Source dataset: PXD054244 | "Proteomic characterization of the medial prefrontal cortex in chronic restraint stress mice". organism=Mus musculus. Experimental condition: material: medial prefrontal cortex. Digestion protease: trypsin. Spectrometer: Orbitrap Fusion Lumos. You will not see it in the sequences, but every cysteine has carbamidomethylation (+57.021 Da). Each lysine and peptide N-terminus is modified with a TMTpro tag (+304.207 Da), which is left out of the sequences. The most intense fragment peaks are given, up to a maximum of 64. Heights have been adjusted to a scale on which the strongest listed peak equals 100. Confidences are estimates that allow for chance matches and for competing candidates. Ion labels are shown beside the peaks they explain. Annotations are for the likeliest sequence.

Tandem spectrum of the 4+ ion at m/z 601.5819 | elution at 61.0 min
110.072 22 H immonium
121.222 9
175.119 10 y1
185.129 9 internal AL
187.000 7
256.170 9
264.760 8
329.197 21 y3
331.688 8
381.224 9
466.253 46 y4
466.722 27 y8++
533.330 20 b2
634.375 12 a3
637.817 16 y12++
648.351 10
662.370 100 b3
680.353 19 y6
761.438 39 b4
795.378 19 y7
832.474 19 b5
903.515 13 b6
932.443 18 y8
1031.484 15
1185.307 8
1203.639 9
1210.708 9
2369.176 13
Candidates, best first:
* LDEVAALIAATVHDVDHPGR (highly likely)
* IDEVAALIAATVHDVDHPGR (less likely)
Formula: C99[13C]7H172N28[15N]2O33
Precursor error: +4.4 ppm
Matched intensity: 78%
Observed mass: 2402.298 Da
Order not fixed by the main ion series: L1-D2, A9-V12, V15-D16, P18-G19